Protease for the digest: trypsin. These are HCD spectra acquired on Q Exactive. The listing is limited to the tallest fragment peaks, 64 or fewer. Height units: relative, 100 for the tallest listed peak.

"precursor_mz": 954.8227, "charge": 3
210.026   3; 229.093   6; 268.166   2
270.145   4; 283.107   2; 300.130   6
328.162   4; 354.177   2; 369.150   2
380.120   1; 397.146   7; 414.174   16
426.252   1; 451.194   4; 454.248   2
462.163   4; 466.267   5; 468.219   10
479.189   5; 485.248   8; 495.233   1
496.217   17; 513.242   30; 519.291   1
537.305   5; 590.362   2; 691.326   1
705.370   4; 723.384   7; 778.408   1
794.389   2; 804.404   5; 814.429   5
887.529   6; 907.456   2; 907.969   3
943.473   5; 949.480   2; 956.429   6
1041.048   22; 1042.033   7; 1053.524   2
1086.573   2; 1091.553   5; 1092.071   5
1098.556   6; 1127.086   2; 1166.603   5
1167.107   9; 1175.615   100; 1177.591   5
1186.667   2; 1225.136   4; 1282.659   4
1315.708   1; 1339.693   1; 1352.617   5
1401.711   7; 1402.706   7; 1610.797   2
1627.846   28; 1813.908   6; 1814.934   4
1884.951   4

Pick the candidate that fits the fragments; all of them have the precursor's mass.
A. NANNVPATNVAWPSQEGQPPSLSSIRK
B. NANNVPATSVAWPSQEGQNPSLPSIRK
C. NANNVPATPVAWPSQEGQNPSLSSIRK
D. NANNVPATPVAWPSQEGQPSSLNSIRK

C. Series b and y, matched ions: 10 for A, 8 for B, 17 for C and 15 for D.

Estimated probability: 99%
Fragment ions:
229.09: internal-NN
268.17: internal-VPA
270.15: internal-PAT
283.11: b(3)-NH3
300.13: b(3)
328.16: internal-NNV
397.15: b(4)-NH3
414.17: b(4)
454.25: internal-PVAW
466.27: internal-PATPV
485.25: a(5)
495.23: b(5)-H2O
496.22: b(5)-NH3
513.24: b(5)
537.31: internal-PATPVA
590.36: y(5)
814.43: y(15)++
887.53: y(8)
907.46: y(16)++
1041.05: y(19)++
1091.55: y(20)++
1127.09: y(21)++
1166.60: y(22)-H2O++
1167.11: y(22)-NH3++
1175.62: y(22)++
1186.67: y(11)
1225.14: y(23)++
1315.71: y(12)
1401.71: b(14)-H2O
1402.71: b(14)-H2O iso1
1610.80: y(15)-NH3
1627.85: y(15)
1813.91: y(16)
1884.95: y(17)